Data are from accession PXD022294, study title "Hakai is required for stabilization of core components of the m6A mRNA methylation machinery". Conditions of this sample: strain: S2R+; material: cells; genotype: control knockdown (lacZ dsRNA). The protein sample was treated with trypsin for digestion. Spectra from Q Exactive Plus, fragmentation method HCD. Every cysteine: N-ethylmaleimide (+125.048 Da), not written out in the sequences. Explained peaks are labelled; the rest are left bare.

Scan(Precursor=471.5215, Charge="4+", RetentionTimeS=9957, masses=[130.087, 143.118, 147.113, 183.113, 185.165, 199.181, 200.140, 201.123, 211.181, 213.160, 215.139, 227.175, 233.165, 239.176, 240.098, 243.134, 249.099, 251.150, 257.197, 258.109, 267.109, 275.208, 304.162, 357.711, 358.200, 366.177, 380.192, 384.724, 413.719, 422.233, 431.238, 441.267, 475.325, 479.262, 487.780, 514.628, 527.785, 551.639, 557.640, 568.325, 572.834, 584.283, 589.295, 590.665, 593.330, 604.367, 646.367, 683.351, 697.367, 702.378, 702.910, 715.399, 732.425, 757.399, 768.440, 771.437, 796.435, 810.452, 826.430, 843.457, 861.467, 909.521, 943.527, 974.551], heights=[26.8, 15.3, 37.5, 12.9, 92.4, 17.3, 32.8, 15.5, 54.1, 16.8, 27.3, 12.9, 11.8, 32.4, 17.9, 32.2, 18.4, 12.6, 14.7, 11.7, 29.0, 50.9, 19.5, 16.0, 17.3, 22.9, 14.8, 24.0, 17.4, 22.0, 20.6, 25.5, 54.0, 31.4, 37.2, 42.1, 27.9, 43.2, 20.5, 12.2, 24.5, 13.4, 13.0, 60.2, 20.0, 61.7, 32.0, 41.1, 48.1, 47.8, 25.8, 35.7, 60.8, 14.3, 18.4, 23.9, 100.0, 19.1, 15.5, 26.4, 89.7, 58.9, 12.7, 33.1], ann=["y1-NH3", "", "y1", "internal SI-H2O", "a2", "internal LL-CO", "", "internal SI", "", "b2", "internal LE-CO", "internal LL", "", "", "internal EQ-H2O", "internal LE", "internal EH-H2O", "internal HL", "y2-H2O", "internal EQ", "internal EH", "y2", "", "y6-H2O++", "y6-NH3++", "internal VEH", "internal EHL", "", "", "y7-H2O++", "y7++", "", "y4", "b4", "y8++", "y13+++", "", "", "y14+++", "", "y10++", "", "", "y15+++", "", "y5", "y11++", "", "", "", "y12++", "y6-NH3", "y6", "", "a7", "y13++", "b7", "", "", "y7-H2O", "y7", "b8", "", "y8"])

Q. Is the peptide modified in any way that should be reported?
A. Nope.

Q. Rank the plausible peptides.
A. IVEHLFGLLEQESIKK (very strong)

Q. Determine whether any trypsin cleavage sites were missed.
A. Total missed: 1 (after K15).

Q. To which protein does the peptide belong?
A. Microsomal triacylglycerol transfer protein (Mtp, Q9VIH3), residues 395 to 410.

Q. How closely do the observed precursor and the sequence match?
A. Taking 471.5214 as the calculated m/z, the error equals +0.3 ppm.

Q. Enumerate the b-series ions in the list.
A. b2, b4, b7 and b8.